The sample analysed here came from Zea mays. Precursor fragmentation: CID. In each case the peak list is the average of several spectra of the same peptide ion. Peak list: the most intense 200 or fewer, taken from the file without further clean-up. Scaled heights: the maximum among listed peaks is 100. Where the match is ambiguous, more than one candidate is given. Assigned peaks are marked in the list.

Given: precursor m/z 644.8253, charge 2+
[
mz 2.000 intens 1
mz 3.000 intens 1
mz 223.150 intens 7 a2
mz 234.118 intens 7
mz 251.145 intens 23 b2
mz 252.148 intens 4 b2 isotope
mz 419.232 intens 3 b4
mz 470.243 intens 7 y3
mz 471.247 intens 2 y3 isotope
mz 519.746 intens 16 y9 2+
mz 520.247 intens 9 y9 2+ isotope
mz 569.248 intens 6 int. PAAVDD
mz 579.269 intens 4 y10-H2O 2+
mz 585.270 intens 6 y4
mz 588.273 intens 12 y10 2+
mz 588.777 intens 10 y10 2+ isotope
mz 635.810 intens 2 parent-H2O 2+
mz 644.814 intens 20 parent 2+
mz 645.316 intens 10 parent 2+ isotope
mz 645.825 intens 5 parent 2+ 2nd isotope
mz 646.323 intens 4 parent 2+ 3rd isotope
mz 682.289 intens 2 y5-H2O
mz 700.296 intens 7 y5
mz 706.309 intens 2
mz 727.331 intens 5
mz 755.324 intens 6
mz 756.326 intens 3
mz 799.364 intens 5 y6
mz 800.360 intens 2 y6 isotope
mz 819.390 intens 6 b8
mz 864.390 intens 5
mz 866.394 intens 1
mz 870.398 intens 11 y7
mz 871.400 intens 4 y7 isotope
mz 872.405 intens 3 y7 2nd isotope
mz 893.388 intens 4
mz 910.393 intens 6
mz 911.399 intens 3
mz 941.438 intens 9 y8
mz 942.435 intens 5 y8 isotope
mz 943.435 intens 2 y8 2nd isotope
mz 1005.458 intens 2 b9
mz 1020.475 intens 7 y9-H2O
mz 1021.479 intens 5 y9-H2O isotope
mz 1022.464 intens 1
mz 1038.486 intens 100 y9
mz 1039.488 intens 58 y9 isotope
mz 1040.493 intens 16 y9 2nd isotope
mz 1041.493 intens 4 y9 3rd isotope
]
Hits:
1. LHPAAVDDWHK (0.99)
Modifications: none | Elemental formula: C59H85N17O16 | Intensity explained: 90% | Order taken from the database: H10-K11